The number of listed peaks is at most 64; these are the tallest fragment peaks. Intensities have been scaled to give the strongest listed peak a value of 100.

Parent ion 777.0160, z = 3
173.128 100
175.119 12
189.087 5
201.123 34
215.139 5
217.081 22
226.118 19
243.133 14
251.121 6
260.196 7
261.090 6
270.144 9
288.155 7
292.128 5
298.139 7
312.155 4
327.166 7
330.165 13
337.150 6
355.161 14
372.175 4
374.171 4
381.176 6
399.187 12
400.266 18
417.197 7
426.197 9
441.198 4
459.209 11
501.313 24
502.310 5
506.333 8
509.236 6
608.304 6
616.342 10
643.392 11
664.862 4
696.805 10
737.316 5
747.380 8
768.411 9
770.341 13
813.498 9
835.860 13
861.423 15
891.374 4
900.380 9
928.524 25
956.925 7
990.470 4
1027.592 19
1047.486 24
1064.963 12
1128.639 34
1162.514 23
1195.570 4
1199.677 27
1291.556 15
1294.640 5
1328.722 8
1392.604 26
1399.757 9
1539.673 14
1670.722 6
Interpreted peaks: 173.128 [a2], 175.119 [y1], 189.087 [internal SE-28], 201.123 [b2], 215.139 [internal EL-28], 217.081 [internal SE], 243.133 [internal EL], 261.090 [internal EM], 270.144 [b3-18], 288.155 [b3], 312.155 [internal LSE-18], 330.165 [internal LSE], 372.175 [internal ELE], 374.171 [internal LEM], 399.187 [b4-18], 400.266 [y3], 417.197 [b4], 459.209 [internal SELE], 501.313 [y4], 616.342 [y5], 696.805 [y12(2+)], 747.380 [y6], 770.341 [y13(2+)], 835.860 [y14(2+)], 861.423 [y7], 891.374 [y15-18(2+)], 900.380 [y15(2+)], 956.925 [y16(2+)], 990.470 [y8], 1047.486 [y9], 1064.963 [y18(2+)], 1162.514 [y10], 1291.556 [y11], 1392.604 [y12], 1539.673 [y13], 1670.722 [y14]
Possible peptides: {"SLSELEMFTEDGENMDTPKR": 0.99}
Mods: none
Calculated monoisotopic mass: 2328.0250 Da
Intensity explained: 65%
Bond coverage: 17 of 19
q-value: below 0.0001
Residues the ladder does not order: S1-L2, P18-K19
Probable second peptide in the scan: GPAEATVDAVHFVLK, 2+, precursor 777.42. Ions: 226.118 [b3], 260.196 [y2], 355.161 [b4], 426.197 [b5], 506.333 [y4], 643.392 [y5], 813.498 [y7], 928.524 [y8], 1027.592 [y9], 1128.639 [y10], 1195.570 [b12], 1199.677 [y11], 1294.640 [b13], 1328.722 [y12], 1399.757 [y13]

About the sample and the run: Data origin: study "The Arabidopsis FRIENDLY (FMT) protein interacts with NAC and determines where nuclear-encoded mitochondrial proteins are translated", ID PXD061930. Source species: Arabidopsis thaliana. Sample details: material: seedlings; time: 8 days growth, 6 h biotin labelling; medium: liquid medium; extract: streptavidin-purified biotinylated proteins, on-bead trypsin digest. Enzymatic digestion was performed using trypsin. The experiment used Q Exactive Plus as its mass spectrometer.